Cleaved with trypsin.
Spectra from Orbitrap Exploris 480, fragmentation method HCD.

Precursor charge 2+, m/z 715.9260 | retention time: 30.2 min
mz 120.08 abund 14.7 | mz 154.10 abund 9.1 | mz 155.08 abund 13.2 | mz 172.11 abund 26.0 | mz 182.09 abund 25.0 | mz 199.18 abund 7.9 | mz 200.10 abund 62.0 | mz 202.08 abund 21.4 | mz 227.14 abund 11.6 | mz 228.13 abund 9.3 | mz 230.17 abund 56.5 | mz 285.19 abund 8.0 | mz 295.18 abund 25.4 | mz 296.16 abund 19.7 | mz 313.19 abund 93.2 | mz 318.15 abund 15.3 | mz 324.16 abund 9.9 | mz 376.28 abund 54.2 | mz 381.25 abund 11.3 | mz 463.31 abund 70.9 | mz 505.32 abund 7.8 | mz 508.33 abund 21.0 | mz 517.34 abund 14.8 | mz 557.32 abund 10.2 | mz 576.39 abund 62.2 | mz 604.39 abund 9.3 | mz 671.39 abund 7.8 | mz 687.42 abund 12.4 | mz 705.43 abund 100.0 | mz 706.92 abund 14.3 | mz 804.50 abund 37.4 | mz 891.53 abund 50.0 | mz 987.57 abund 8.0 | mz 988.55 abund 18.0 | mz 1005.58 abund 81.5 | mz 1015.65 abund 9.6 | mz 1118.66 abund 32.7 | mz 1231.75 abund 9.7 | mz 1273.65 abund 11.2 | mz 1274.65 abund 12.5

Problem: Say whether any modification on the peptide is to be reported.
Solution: Modified: yes (a TMT 6/10/11-plex tag on K11).

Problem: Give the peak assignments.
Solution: 376.28 y1 | 463.31 y2 | 576.39 y3 | 705.43 y4 | 804.50 y5 | 891.53 y6 | 1005.58 y7 | 1118.66 y8 | 1231.75 y9 | 200.10 b2 | 313.19 b3 | 687.42 y4-H2O | 987.57 y7-H2O | 988.55 y7-NH3 | 182.09 b2-H2O | 295.18 b3-H2O | 296.16 b3-NH3 | 172.11 a2 | 285.19 a3 | 706.92 p-H2O 2+ | 228.13 int. IN | 230.17 cleaved tag

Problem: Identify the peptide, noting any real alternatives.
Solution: QALINSVELSK[+229.1629]
Confidence: near certain, 99%

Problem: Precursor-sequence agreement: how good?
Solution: That is an error of +2.2 ppm, since the calculated m/z is 715.9244.

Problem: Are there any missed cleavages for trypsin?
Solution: The peptide contains none.

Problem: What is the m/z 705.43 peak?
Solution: For m/z 705.43, the assignment is y4: the last 4 residues (ELSK), charge 1+.